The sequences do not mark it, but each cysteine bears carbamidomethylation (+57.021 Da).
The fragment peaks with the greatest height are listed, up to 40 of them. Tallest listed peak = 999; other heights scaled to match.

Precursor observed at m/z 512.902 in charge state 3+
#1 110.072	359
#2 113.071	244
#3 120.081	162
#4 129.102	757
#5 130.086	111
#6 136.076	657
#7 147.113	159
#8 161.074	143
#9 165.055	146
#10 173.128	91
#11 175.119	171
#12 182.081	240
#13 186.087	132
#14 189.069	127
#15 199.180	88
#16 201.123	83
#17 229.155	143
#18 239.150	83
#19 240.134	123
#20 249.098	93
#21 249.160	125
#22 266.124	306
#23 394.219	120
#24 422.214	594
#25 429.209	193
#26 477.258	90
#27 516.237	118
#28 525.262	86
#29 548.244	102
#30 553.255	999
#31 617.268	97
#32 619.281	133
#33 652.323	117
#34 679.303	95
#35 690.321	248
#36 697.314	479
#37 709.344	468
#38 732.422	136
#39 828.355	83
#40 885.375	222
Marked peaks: b(5) = 553.255 | imm. Y = 136.076 | b(4) = 422.214 | y(6) = 697.314 | b(7) = 709.344 | imm. H = 110.072 | b(2) = 266.124 | y(1) = 182.081 | y(8) = 885.375 | GQKD internal = 429.209 | GM-28 internal = 161.074 | QG internal = 186.087 | GM internal = 189.069 | a(4) = 394.219 | b(6) = 652.323 | y(6)-18 = 679.303 | b(2)-17 = 249.098 | a(5) = 525.262 | y(7) = 828.355
Best hit: HQGVMVGMGQKDSY
Confidence: very strong
Calculated monoisotopic mass: 1535.6861 Da
Intensity explained: 62%
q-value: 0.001
Observed mass: 1535.684 Da
Termini: one end was not made by the enzyme

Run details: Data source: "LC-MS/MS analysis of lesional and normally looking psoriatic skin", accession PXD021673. Organism(s): Homo sapiens. Sample conditions: material: healthy skin; clinical group: healthy volunteer. Proteins were cut into peptides with trypsin. Which instrument and fragmentation? Q Exactive and HCD.